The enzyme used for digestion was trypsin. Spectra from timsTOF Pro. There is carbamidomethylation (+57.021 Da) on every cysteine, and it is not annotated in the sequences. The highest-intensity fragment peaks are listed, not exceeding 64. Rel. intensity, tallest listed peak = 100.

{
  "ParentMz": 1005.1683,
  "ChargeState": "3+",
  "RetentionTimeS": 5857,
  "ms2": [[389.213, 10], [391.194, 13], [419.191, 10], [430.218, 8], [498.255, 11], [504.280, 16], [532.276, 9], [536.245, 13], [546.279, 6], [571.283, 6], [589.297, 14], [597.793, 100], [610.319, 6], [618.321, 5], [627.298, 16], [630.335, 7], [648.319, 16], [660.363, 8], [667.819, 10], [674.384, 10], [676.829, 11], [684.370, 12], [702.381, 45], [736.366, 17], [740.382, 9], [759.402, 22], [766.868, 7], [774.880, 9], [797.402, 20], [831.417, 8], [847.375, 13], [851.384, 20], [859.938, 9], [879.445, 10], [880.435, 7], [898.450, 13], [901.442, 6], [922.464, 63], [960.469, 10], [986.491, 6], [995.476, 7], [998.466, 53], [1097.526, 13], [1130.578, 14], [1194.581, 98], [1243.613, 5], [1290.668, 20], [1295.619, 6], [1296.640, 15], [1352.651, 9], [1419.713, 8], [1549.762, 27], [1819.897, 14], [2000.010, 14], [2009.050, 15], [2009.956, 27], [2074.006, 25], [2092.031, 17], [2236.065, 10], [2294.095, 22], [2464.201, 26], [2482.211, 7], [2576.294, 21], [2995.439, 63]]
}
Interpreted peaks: y3 = 389.213; a4 = 391.194; b4 = 419.191; internal-PSLAE = 498.255; a5 = 504.280; b5 = 532.276; y4 = 536.245; b6-H2O = 571.283; b6 = 589.297; y10^2+ = 597.793; internal-PSLAEE = 627.298; y11^2+ = 648.319; y12-H2O^2+ = 667.819; a7 = 674.384; y12^2+ = 676.829; b7-H2O = 684.370; b7 = 702.381; y6 = 736.366; b8 = 759.402; y7 = 851.384; b9 = 922.464; y8 = 998.466; y9 = 1097.526; y10-CH4SO = 1130.578; y10 = 1194.581; b13 = 1290.668; y11 = 1295.619; y12 = 1352.651; b14 = 1419.713; b18 = 1819.897; y19-H2O = 2074.006; y19 = 2092.031; y21-H2O = 2294.095; y23-H2O = 2464.201; y23 = 2482.211
Putative peptide: FDGVLGLGYPSLAEELGTPVFDSIM(+15.99)NQK, near certain
Mods: oxidation on M25 | Formula: C136H209N31O44S | Intensity explained: 68% | Bond coverage: 17 of 27 | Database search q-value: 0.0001 | Precursor neutral mass: 3012.483 Da | Order not fixed by the main ion series: F1-V4, P10-A13, E15-L16, S23-I24, N26-K28